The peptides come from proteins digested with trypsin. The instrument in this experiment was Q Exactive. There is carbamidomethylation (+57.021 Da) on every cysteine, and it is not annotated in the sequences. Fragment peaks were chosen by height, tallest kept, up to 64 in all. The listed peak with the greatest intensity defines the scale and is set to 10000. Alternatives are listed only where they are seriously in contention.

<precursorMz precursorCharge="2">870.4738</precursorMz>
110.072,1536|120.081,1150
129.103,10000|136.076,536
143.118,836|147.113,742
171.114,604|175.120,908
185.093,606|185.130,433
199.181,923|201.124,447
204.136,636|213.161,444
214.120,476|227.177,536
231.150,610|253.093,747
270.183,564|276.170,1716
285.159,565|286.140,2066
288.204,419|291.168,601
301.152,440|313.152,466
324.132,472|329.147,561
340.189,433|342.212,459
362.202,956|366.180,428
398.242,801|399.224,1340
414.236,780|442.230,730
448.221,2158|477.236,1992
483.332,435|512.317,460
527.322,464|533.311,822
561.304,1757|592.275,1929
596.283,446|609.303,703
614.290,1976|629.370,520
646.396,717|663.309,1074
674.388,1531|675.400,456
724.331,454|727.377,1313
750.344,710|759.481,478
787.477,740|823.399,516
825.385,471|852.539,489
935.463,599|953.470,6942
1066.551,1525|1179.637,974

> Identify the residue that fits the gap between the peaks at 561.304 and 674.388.
That is a gap of 113.084, so it matches leucine or isoleucine (L/I) (residue mass 113.084).

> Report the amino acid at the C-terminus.
Lysine, written K.

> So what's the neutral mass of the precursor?
M = (m/z − 1.00728) × 2 = 1738.933 Da.

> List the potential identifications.
FKGDIIIPELHDASGK [very strong]

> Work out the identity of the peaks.
| m/z | ion |
|---|---|
| 110.072 | imm H |
| 120.081 | imm F |
| 129.103 | y1-H2O |
| 147.113 | y1 |
| 199.181 | int. II-CO |
| 204.136 | y2 |
| 227.177 | int. II |
| 253.093 | int. HD |
| 276.170 | b2 |
| 286.140 | int. GDI |
| 291.168 | y3 |
| 301.152 | int. KGD |
| 324.132 | int. HDA |
| 340.189 | int. IPE |
| 362.202 | y4 |
| 366.180 | int. LHD |
| 399.224 | int. GDII |
| 414.236 | int. KGDI |
| 448.221 | b4 |
| 477.236 | y5 |
| 533.311 | a5 |
| 561.304 | b5 |
| 592.275 | int. PELHD |
| 596.283 | y6-H2O |
| 614.290 | y6 |
| 646.396 | a6 |
| 663.309 | int. PELHDA |
| 674.388 | b6 |
| 727.377 | y7 |
| 759.481 | a7 |
| 787.477 | b7 |
| 935.463 | y9-H2O |
| 953.470 | y9 |
| 1066.551 | y10 |
| 1179.637 | y11 |

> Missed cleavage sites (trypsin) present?
Total missed: 1 (after K2).

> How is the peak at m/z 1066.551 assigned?
Peak m/z 1066.551 -> y10: the last 10 residues (IPELHDASGK), charge 1+.